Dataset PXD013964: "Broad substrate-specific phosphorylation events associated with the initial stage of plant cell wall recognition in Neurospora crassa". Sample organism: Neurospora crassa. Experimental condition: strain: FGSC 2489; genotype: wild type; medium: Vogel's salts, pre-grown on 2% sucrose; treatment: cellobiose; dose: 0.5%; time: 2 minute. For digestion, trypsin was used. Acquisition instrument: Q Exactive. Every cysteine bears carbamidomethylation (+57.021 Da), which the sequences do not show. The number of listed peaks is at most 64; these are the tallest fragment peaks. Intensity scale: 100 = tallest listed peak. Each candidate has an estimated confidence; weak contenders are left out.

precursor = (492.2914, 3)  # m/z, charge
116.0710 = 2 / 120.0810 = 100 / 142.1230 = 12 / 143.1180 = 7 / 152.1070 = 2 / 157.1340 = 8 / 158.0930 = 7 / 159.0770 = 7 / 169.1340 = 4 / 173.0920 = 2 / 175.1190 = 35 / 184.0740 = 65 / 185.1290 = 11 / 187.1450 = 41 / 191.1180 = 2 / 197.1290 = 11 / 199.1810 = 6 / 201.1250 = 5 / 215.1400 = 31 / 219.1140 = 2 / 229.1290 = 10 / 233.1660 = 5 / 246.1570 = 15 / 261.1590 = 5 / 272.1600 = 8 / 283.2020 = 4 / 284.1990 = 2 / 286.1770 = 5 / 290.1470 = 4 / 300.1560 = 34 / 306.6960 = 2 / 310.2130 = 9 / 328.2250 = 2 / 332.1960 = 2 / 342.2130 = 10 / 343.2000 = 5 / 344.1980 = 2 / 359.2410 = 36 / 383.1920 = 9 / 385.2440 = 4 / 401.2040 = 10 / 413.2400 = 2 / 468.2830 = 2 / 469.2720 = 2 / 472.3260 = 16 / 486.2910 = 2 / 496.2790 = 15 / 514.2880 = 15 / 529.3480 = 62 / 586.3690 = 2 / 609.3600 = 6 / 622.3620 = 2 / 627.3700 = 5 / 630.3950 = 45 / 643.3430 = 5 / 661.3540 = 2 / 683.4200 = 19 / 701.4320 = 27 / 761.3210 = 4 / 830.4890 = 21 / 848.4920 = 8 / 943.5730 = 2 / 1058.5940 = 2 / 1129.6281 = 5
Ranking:
1) ITLADLFATGIIAR 0.99
Modified residues: none
Molecular formula: C68H115N17O19
Share of listed intensity explained: 83%
Bonds covered: 11 of 13
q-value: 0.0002
Protein: Elongation factor 1-gamma (NCU03826, Q7S7R7)
Residues: 155-168
Species: Neurospora crassa
Measured neutral mass: 1473.852 Da
Peak identities:
- y1, 175.1190
- y2, 246.1570
- y3, 359.2410
- y4, 472.3260
- y5, 529.3480
- y6, 630.3950
- y7, 701.4320
- y8, 848.4920
- b2, 215.1400
- b3, 328.2250
- b5, 514.2880
- b6, 627.3700
- y1-NH3, 158.0930
- y2-NH3, 229.1290
- y3-NH3, 342.2130
- y6-H2O^2, 306.6960
- y7-H2O, 683.4200
- y8-H2O, 830.4890
- y9-H2O, 943.5730
- y10-H2O, 1058.5940
- y11-H2O, 1129.6281
- y12-NH3^2, 622.3620
- b2-H2O, 197.1290
- b3-H2O, 310.2130
- b5-H2O, 496.2790
- b6-H2O, 609.3600
- a2, 187.1450
- precursor-H2O^3, 486.2910
- int. LA-CO, 157.1340
- int. TG, 159.0770
- int. AT, 173.0920
- int. LA, 185.1290
- int. FA-CO, 191.1180
- int. FA, 219.1140
- int. LF-CO, 233.1660
- int. LF, 261.1590
- int. TGI, 272.1600
- int. GII, 284.1990
- int. TLA, 286.1770
- int. LAD, 300.1560
- int. LFA, 332.1960
- int. ATGI, 343.2000
- int. TGII, 385.2440
- int. TLAD, 401.2040
- int. LADL, 413.2400
- immonium F, 120.0810